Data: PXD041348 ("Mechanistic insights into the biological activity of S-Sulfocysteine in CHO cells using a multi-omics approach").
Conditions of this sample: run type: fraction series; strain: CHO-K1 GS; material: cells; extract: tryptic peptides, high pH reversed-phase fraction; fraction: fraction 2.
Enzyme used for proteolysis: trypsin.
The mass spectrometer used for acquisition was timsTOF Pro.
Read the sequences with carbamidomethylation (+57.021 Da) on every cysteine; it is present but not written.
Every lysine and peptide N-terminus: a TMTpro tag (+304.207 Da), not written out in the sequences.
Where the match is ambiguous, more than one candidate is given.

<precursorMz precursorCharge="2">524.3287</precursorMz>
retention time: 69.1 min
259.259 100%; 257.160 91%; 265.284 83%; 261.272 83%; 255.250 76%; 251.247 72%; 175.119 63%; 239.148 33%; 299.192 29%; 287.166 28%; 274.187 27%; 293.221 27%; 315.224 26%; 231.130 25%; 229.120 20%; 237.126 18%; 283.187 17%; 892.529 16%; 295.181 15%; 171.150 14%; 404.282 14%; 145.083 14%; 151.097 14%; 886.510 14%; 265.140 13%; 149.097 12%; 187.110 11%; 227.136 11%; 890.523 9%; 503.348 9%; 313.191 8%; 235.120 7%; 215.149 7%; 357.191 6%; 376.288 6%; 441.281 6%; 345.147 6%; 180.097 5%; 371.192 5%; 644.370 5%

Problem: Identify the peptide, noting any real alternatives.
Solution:
  VVVGDVR (95%)

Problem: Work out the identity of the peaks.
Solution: y1 175.119, y2 274.187, y6 644.370, b1 404.282, b2 503.348, y2-17 257.160, a1 376.288, internal VVGD 371.192

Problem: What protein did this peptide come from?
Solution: Flavin reductase (NADPH) (Blvrb, A0A9J7JXS9), residues 50 to 56.

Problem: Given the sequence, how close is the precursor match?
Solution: Error in ppm: +1.9 (calculated m/z 524.3277).